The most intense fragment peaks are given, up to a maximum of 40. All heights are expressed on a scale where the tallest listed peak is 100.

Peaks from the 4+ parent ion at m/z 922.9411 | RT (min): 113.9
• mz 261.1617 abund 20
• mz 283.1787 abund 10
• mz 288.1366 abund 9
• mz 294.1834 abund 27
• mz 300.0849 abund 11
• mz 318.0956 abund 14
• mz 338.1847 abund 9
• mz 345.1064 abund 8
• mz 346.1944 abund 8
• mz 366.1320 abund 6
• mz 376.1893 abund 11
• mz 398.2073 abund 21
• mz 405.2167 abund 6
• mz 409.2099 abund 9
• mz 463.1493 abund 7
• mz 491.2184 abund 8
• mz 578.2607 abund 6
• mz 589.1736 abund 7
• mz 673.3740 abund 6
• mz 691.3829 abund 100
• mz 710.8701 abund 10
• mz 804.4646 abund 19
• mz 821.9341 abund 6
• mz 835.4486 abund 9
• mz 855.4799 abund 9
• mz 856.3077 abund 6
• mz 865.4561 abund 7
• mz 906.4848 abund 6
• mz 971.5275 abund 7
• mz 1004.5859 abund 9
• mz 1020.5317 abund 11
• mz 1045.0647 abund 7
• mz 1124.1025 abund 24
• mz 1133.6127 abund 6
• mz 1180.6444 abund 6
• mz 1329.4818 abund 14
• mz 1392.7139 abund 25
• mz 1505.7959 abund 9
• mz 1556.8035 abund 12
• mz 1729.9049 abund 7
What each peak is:
b2	261.1617
int. PK[Carbamidomethyl]	283.1787
y2	294.1834
int. DDS-H2O	300.0849
int. DDS	318.0956
int. ISH	338.1847
int. DND	345.1064
y5^2	346.1944
int. DSY	366.1320
b3	376.1893
int. PK[Carbamidomethyl]D	398.2073
int. GTFV	405.2167
y3	409.2099
b4	491.2184
y5-H2O	673.3740
y5	691.3829
y6	804.4646
y14^2	821.9341
y15^2	865.4561
y17^2	971.5275
y8	1004.5859
y18^2	1045.0647
y20^2	1124.1025
y21^2	1180.6444
b11	1329.4818
y12	1392.7139
y13	1505.7959
y15	1729.9049
Ranked matches: {"FIDDSYDEDNDIGTFVISHIGSEDSLLPK[Carbamidomethyl]DFK": "70%"}
Neutral mass: 3687.735 Da

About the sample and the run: The sample comes from Bombyx mori. Recorded for this sample: material: whole animal; time: egg, freshly laid (white); stage: egg. Digest: trypsin. For these measurements the instrument was Orbitrap Exploris 480 and fragmentation was done by HCD.